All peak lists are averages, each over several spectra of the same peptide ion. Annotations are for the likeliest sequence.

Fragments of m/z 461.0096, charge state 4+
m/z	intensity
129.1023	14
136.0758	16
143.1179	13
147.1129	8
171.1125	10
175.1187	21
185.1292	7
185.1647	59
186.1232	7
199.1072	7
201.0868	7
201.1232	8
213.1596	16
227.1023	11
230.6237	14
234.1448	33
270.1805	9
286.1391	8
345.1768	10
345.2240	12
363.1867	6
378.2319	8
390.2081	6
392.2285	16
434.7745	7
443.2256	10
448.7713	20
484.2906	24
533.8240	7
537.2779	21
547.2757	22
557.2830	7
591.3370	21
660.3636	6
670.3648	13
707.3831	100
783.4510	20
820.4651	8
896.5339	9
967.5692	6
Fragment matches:
147.1129 → y1 +K
234.1448 → y2 +S
363.1867 → y3 +E
230.6237 → y4++ +P
547.2757 → y5 +S
557.2830 → b4
670.3648 → b5 +I
783.4510 → b6 +L
392.2285 → b6++
896.5339 → b7 +I
448.7713 → b7++
967.5692 → b8 +A
484.2906 → b8++
533.8240 → b9++ +V
591.3370 → b10++ +D
129.1023 → y1-H2O
345.1768 → y3-H2O
143.1179 → internal AV-CO
171.1125 → internal AV
185.1292 → internal IA
199.1072 → internal PE-CO
201.1232 → internal LS
227.1023 → internal PE
286.1391 → internal AVD
136.0758 → Y immonium
Best candidate: (+57.02)-AYKHILIAVDLSPESK
Confidence: 60%
Alternative assignments: AYKH(+57.02)ILIAVDLSPESK (35%); AYK(+57.02)HILIAVDLSPESK (5%)
Too few site-determining ions to place the modification firmly.
Taxon: Escherichia coli

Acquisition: Taxonomy: Escherichia coli. Fragmented using HCD.